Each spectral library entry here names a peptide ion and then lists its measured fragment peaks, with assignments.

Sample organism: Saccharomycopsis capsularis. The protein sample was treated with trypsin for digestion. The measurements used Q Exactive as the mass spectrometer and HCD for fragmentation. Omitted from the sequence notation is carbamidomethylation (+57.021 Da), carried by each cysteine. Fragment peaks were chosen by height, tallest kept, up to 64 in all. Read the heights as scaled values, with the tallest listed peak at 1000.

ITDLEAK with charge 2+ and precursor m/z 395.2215
102.055  218 imm(E)
110.060  93
110.071  239
120.080  1000
122.071  127
125.108  102
129.102  639 y1-18
130.086  211 y1-17
133.076  226
136.075  269
141.066  69
147.055  106
147.112  344 y1
152.288  68
155.082  81
155.117  90
173.128  513
179.118  78
181.043  213
181.120  76
183.112  140
185.107  164
189.086  62
191.117  172
193.096  67
197.129  191 b2-18
198.086  68
198.103  258
199.070  68
199.086  138
200.139  114 y2-18
201.086  68
201.123  251 y2-17
209.093  67
215.138  148 b2
217.080  308
218.149  768 y2
225.122  109
235.105  78
235.154  74
236.138  65
243.134  234
250.040  81
251.102  94
263.101  69
263.149  169
268.052  77
271.118  137
272.121  249
279.050  80
280.069  88
301.119  262
302.123  327
312.156  103 b3-18
314.172  96 internal LEA
319.118  66
329.180  295 y3-18
330.165  171 b3
347.191  170 y3
460.273  209 y4
476.262  102
589.316  241
658.329  87
676.348  761 y6
Assignment confidence: firm, 99%